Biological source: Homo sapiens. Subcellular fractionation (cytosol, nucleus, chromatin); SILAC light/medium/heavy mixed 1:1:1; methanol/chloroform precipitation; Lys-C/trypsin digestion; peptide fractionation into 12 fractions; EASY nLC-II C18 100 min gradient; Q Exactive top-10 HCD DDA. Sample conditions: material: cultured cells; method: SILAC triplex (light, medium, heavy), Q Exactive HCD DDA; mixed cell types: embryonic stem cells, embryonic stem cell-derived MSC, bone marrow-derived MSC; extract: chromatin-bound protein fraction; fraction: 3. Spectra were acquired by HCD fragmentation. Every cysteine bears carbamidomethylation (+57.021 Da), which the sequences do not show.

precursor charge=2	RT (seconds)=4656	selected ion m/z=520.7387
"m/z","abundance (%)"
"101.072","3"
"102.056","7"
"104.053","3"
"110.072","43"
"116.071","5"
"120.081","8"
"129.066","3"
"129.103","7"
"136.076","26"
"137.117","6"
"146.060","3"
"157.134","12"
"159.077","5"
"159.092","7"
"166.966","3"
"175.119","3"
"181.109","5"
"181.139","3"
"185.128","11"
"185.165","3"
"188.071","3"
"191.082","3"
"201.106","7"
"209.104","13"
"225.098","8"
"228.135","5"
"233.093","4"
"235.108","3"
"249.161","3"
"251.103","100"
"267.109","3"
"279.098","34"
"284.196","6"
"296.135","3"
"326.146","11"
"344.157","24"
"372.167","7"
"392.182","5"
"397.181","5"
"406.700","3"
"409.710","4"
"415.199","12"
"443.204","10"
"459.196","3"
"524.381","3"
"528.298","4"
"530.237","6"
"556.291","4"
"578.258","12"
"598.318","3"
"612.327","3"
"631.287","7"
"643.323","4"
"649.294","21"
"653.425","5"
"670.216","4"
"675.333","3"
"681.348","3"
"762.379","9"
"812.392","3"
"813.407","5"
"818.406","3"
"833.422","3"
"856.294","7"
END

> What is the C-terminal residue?
Threonine, T.

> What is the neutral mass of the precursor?
Result 1039.463 Da; calc: (m/z − 1.00728) × 2.

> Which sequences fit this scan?
DYIAYAHST
Assignment confidence: 0.99

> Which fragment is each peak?
y3 344.157; y4 415.199; y5 578.258; y6 649.294; y7 762.379; b2 279.098; b3 392.182; y1-18 102.056; y3-18 326.146; y4-18 397.181; y6-18 631.287; a2 251.103; int IA-28 157.134; int AH-28 181.109; int IA 185.128; int AH 209.104; int HS 225.098; int AY 235.108; int AHS 296.135; int YAH 372.167; int AYAH 443.204; int YAHS 459.196; immonium H 110.072; immonium Y 136.076